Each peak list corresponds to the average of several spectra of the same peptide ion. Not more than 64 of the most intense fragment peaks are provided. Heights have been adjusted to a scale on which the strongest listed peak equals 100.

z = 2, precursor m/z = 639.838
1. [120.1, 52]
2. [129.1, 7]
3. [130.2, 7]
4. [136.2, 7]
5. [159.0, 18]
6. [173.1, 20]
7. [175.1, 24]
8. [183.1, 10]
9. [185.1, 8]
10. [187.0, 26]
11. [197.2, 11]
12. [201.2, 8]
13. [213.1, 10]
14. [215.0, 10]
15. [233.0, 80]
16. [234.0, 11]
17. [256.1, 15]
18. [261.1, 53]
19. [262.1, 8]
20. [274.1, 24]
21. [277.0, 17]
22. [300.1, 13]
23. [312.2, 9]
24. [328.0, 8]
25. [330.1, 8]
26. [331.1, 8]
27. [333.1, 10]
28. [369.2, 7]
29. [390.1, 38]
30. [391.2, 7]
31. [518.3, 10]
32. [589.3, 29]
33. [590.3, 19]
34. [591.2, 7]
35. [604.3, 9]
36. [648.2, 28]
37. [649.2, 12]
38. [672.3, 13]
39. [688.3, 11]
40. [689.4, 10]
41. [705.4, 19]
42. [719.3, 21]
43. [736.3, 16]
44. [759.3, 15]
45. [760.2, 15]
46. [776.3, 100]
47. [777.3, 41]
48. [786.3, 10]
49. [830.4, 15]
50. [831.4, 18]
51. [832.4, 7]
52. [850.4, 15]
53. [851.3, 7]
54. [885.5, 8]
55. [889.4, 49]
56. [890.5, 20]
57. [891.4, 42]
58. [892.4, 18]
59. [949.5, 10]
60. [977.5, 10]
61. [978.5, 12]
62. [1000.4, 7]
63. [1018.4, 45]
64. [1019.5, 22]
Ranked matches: {"LFEIGAGTSEVR": "99%"}
Modified residues: none
Formula: C56H91N15O19
Matched intensity: 54%
Backbone bonds with an ion: 8 of 11
Residues the ladder does not order: L1-F2, T8-E10
Peak assignments: immonium F (120.1), y1 (175.1), a2 (233.0), y2-H2O (256.1), b2 (261.1), y2 (274.1), b3 (390.1), b3 M+1 (391.2), y6 (648.2), y6 M+1 (649.2), b7 (688.3), y7 (719.3), y8-NH3 (759.3), y8 (776.3), y8 M+1 (777.3), y9 (889.4), y9 M+1 (890.5), y10-H2O (1000.4), y10 (1018.4), y10 M+1 (1019.5)

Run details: Material from Zea mays was analysed. Fragmentation was done with HCD. Fragments were measured at unit resolution, so match them within 0.5 m/z.